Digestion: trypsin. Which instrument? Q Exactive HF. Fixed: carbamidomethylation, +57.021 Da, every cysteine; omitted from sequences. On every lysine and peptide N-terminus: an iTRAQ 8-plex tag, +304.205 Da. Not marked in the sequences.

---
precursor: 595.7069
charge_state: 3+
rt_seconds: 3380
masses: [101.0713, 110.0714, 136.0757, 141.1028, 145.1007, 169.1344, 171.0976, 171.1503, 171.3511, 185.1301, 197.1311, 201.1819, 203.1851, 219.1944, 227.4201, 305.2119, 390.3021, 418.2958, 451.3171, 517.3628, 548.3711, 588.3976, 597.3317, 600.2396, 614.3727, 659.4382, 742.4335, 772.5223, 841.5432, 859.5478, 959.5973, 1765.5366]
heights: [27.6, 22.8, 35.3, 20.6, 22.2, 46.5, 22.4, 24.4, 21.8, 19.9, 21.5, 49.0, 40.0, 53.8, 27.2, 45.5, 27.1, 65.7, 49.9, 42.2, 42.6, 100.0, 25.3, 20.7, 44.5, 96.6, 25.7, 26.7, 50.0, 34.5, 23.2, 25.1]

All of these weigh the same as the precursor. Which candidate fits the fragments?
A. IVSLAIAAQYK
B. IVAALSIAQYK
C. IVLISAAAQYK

B: IVAALSIAQYK. A count of matched b and y ions gives 5 for A, 9 for B and 5 for C.

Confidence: near certain, 99%
Peaks accounted for: 588.40 is b3; 659.44 is b4; 418.30 is b1; 841.54 is b6-H2O; 451.32 is y1; 305.21 is intact tag; 614.37 is y2; 517.36 is b2; 136.08 is Imm-Y; 859.55 is b6; 101.07 is Imm-Q; 390.30 is a1; 772.52 is b5; 742.43 is y3